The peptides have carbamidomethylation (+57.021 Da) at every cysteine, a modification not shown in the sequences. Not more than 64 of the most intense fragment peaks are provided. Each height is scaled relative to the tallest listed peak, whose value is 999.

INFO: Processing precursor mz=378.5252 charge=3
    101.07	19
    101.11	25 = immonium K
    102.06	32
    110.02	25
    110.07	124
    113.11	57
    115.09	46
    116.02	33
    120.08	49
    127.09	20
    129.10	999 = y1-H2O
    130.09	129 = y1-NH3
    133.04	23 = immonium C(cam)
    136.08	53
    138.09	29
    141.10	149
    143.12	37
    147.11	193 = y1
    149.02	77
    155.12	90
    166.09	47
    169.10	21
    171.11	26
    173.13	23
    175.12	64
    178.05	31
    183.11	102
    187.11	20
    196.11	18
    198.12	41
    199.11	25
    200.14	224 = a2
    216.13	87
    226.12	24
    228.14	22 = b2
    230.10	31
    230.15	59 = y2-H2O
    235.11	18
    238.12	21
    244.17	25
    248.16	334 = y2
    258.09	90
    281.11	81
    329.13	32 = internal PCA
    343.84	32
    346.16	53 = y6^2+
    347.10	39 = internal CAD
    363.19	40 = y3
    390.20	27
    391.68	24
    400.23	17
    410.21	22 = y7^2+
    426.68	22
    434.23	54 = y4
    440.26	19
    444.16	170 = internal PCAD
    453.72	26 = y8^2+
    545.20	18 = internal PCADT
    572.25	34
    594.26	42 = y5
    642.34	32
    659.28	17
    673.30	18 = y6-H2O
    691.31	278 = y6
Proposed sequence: NLSKPCADTK, probability 99%
Calculated mass: 1132.5547 Da
Precursor mass error: -0.8 ppm
Explained intensity: 60%

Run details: The digestion used trypsin. Mass spectrometer Q Exactive HF, fragmentation HCD.